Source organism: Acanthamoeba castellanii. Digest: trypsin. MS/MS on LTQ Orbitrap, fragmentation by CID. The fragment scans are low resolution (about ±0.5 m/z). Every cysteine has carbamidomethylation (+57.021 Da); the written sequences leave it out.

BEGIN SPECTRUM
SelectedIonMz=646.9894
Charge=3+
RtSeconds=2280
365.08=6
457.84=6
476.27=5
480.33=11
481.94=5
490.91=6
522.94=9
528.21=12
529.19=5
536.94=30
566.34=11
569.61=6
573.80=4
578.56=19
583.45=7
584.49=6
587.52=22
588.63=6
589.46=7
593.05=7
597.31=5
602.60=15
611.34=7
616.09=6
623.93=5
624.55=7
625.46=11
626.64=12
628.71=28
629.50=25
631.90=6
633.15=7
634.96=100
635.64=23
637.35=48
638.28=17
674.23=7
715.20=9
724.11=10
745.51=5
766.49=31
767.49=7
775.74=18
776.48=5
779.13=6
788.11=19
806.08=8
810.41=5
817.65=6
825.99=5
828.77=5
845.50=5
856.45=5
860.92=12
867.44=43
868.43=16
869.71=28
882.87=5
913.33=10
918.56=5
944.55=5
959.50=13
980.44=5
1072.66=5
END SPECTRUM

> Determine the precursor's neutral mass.
The neutral mass is 1937.946 Da, from (m/z − 1.00728) × 3.

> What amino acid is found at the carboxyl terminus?
R, arginine.

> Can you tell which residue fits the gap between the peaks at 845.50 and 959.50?
For a gap of 114.00, the match is asparagine (N), with residue mass 114.04.

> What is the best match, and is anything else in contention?
1. NSYKPPSANLTEADYIR (0.99)

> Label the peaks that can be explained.
b3 365.08; b4-NH3 476.27; b9^2 480.33; y8^2 490.91; b10^2 536.94; y4 566.34; b11-H2O^2 578.56; y10^2 583.45; b11^2 587.52; y11^2 626.64; y5 637.35; y5 iso1 638.28; y13^2 724.11; y6 766.49; y6 iso1 767.49; y14^2 788.11; b8 845.50; y7 867.44; y7 iso1 868.43; y15^2 869.71; y16^2 913.33; b9 959.50; y8 980.44; b10 1072.66

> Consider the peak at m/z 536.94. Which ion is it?
The signal at m/z 536.94 corresponds to b10^2, namely the first 10 residues (NSYKPPSANL), charge 2+.